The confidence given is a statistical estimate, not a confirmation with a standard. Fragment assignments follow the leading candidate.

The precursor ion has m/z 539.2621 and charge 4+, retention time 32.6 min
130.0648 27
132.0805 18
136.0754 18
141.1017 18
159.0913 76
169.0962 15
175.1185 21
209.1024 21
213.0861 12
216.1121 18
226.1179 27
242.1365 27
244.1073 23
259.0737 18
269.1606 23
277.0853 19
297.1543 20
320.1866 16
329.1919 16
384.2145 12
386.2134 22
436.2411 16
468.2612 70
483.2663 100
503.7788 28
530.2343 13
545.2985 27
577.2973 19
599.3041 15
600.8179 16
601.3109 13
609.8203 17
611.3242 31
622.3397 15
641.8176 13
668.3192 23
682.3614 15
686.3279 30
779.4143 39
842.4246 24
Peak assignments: y1 = 175.1185, y3 = 329.1919, y4 = 386.2134, y5 = 483.2663, y5 2+ = 242.1365, y7 = 611.3242, y8 = 682.3614, y9 = 779.4143, b4 = 436.2411, b5 = 599.3041, b8 = 842.4246, b6-H2O = 668.3192, internal AP-CO = 141.1017, internal AP = 169.0962, internal HA = 209.1024, internal GW-CO = 216.1121, internal PAG = 226.1179, internal GW = 244.1073, internal EM(ox)-H2O = 259.0737, internal EM(ox) = 277.0853, internal APAG = 297.1543, Y immonium = 136.0754, W immonium = 159.0913
Sequence: RHAAYSVGWEM(ox)APAGAPGPGR (0.99)
PTMs: oxidation on M11 | Chemical formula: C94H140N30O27S | Share of listed intensity explained: 63% | Bond coverage: 10 of 20 | Protein's organism: Homo sapiens | Precursor neutral mass: 2153.019 Da | Residues whose order the peaks leave open: R1-A4, S6-G8, W9-A12, G15-A16, P19-G20

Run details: Derived from Homo sapiens. Method used for fragmentation: HCD.